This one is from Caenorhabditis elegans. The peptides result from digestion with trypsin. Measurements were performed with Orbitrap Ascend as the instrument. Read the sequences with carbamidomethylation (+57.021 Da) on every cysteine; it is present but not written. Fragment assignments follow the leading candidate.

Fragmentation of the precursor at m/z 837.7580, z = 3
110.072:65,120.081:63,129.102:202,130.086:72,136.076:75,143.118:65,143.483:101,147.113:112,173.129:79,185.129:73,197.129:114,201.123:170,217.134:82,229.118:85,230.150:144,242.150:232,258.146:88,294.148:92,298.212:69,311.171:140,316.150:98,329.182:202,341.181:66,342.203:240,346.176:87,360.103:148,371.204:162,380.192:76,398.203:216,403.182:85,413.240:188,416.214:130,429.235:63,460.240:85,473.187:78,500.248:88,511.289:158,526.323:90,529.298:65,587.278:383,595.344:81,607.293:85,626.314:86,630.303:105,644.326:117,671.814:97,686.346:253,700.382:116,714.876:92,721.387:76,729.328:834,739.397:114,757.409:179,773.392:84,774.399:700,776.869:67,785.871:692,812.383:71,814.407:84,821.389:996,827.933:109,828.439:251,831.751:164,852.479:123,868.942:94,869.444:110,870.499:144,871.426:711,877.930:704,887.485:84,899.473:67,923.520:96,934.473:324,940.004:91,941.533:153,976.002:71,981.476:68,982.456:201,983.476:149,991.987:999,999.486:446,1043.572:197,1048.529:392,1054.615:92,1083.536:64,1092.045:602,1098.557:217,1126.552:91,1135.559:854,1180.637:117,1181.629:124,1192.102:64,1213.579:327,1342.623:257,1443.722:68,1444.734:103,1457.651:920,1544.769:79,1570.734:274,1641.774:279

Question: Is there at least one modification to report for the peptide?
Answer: Modifications to report: none.

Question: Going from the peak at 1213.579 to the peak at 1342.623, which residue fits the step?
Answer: The separation is 129.044, consistent with glutamate (E) at residue mass 129.043.

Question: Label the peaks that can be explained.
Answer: y1 147.113 | y3 371.204 | y4 500.248 | y5 587.278 | y6 686.346 | y7 814.407 | y8 871.426 | y9 999.486 | y10 1098.557 | y11 1213.579 | y11 2+ 607.293 | y12 1342.623 | y12 2+ 671.814 | y13 1457.651 | y13 2+ 729.328 | y14 1570.734 | y14 2+ 785.871 | y15 1641.774 | y15 2+ 821.389 | y16 2+ 877.930 | y17 2+ 934.473 | y18 2+ 991.987 | y19 2+ 1048.529 | y20 2+ 1092.045 | y21 2+ 1135.559 | y22 2+ 1192.102 | b3 242.150 | b4 329.182 | b5 416.214 | b6 529.298 | b7 644.326 | b8 757.409 | b9 870.499 | b10 941.533 | b11 1054.615 | y1-H2O 129.102 | y1-NH3 130.086 | y9-H2O 981.476 | y9-NH3 982.456 | y14-H2O 2+ 776.869 | y15-H2O 2+ 812.383 | y18-NH3 2+ 983.476 | y20-NH3 2+ 1083.536 | y21-H2O 2+ 1126.552 | b4-H2O 311.171 | b5-H2O 398.203 | b6-H2O 511.289 | b7-H2O 626.314 | b8-H2O 739.397 | b9-H2O 852.479 | b10-H2O 923.520 | p-H2O 3+ 831.751 | int(LS-CO) 173.129 | int(LA) 185.129 | int(LS) 201.123 | int(ID) 229.118 | int(GLS) 258.146 | int(LLA) 298.212 | int(SID) 316.150 | int(IDL) 342.203 | int(DED) 360.103 | int(SSID) 403.182 | int(DLLA) 413.240 | int(SIDL) 429.235 | int(LDED) 473.187 | Imm-H 110.072

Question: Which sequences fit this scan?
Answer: AGLSSIDLLALDEDVQGQVSESHK
Posterior probability: 0.99

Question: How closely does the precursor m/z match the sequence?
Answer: Computed m/z 837.7573, giving +0.9 ppm error.

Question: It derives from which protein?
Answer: Zinc finger protein sdc-3 (sdc-3, P34706), residues 2054 to 2077.

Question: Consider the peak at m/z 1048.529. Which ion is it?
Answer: For m/z 1048.529, the assignment is y19 2+: the last 19 residues (IDLLALDEDVQGQVSESHK), charge 2+.

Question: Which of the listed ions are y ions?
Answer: y1, y3, y4, y5, y6, y7, y8, y9, y10, y11, y12, y13, y14, y15, y16, y17, y18, y19, y20, y21 and y22.